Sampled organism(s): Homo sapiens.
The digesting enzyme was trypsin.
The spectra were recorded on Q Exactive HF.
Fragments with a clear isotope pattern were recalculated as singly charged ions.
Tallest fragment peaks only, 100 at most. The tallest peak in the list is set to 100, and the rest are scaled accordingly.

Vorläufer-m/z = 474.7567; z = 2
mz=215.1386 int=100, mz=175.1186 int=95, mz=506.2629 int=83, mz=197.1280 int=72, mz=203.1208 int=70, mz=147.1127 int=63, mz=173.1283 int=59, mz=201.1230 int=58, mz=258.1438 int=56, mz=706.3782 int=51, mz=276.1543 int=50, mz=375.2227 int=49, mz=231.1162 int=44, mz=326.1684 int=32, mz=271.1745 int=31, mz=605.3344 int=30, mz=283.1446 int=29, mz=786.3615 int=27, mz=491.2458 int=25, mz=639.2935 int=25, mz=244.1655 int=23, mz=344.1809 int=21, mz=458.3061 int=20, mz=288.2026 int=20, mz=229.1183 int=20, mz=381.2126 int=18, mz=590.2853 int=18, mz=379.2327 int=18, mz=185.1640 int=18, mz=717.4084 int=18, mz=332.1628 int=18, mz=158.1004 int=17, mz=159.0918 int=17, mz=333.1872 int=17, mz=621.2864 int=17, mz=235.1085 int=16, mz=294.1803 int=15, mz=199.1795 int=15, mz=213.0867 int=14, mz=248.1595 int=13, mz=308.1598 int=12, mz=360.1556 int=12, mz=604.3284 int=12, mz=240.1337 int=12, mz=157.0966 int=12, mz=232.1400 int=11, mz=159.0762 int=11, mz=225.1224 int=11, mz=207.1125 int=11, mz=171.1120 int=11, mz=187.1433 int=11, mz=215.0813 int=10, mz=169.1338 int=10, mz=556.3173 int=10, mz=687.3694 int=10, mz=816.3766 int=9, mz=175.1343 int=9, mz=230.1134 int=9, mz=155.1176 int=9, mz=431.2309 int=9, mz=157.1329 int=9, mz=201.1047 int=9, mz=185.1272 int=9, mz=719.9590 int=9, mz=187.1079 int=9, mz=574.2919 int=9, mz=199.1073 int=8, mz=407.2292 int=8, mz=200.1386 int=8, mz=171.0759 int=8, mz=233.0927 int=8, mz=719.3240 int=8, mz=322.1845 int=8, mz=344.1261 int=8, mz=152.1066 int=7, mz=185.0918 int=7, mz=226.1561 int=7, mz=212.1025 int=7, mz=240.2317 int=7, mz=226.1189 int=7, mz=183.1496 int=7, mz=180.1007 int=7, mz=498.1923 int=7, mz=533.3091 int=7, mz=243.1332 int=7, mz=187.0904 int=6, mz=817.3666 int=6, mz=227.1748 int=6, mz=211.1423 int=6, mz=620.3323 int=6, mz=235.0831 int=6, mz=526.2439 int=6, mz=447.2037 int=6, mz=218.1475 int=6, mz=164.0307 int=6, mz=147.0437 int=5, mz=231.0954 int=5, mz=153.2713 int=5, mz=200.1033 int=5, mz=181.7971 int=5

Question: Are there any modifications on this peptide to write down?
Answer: Nope.

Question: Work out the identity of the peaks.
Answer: 215.1386 = a2, 506.2629 = y4, 147.1127 = y1, 258.1438 = y2-H2O, 706.3782 = y6, 276.1543 = y2, 375.2227 = y3, 326.1684 = b3-H2O, 605.3344 = y5, 344.1809 = b3, 332.1628 = int(TVM), 360.1556 = int(MVE), 225.1224 = b2-H2O, 431.2309 = int(TVMV), 574.2919 = b5, 243.1332 = b2

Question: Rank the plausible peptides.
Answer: EITVMVEK, very strong, 99%